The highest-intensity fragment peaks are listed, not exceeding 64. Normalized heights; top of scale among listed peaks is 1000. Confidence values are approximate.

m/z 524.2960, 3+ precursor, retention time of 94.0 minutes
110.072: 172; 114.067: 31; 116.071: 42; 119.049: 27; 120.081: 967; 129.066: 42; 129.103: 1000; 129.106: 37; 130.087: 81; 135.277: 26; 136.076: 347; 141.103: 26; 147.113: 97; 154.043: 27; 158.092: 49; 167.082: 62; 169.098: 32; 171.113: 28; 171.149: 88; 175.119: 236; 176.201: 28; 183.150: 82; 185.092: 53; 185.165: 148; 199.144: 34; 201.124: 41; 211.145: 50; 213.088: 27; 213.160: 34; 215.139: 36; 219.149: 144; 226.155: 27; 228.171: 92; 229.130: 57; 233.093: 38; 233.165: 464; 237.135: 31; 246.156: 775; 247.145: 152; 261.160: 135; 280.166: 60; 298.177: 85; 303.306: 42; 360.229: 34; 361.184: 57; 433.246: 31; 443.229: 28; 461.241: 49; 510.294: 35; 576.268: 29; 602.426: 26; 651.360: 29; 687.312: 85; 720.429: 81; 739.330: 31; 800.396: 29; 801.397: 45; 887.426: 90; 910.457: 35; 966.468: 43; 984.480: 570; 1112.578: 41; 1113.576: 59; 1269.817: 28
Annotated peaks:
m/z 175.119: y1
m/z 246.156: y2
m/z 361.184: y3
m/z 687.312: y5
m/z 800.396: y6
m/z 887.426: y7
m/z 984.480: y8
m/z 1112.578: y9
m/z 261.160: b2
m/z 360.229: b3
m/z 158.092: y1-17
m/z 229.130: y2-17
m/z 966.468: y8-18
m/z 233.165: a2
m/z 167.082: int(PS-18)
m/z 171.149: int(VV-28)
m/z 185.092: int(PS)
m/z 199.144: int(VV)
m/z 201.124: int(SL)
m/z 219.149: int(FV-28)
m/z 226.155: int(KP)
m/z 228.171: int(VK)
m/z 247.145: int(FV)
m/z 280.166: int(PSL-18)
m/z 298.177: int(PSL)
m/z 461.241: int(PSLY)
m/z 739.330: int(PSLYYD)
m/z 120.081: imm F
m/z 136.076: imm Y
Assignment: LFVVKPSLYYDAR
Confidence: 99%
Lower-ranked matches: -
Monoisotopic mass: 1569.8555 Da
Error: +6.8 ppm
Protein match: NADH dehydrogenase [ubiquinone] 1 beta subcomplex subunit 5, mitochondrial (Ndufb5, Q9CQH3)
Protein's organism: Mus musculus
Observed mass: 1569.866 Da
Residues whose order the peaks leave open: L1-F2

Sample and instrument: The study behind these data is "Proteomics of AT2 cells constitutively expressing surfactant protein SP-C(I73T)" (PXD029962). The sample material stems from Mus musculus. Conditions of this sample: strain: C57BL/6J; material: isolated lung alveolar type 2 cells; genotype: Sftpc I73T knock-in (I73T/CreERT). For digestion, trypsin was used. Tandem mass spectra were obtained on Q Exactive HF by means of HCD fragmentation.